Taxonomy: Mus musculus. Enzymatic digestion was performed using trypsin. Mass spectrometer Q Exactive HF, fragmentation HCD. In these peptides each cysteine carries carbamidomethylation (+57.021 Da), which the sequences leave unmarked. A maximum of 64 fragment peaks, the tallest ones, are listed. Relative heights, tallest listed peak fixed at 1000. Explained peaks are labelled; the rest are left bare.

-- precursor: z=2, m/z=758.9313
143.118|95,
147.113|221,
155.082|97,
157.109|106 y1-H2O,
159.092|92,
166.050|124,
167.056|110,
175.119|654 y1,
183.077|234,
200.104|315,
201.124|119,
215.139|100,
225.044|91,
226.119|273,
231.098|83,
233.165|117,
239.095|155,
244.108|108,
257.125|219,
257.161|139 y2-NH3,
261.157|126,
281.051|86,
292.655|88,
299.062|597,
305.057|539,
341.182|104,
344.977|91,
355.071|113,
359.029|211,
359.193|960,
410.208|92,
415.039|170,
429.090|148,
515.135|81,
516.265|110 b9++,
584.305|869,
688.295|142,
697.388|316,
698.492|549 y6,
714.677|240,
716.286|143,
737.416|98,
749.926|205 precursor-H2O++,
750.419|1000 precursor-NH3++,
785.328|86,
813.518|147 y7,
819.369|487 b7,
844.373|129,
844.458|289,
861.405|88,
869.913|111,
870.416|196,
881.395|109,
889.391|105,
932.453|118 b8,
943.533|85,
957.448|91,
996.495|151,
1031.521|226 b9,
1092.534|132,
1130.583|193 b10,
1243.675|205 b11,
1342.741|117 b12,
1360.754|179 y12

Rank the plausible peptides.
RSTMVEDLVVLVR
Assignment confidence: confident, 99%
Lower-ranked matches: none found

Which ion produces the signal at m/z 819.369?
m/z 819.369 is due to b7, that is, the first 7 residues (RSTMVED), charge 1+.

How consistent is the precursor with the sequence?
Calculated m/z 758.9294 implies an error of +2.5 ppm.

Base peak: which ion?
At m/z 750.419 the ion is precursor-NH3++, which denotes the whole peptide after loss of ammonia.

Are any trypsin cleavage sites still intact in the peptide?
Yes, 1: after R1.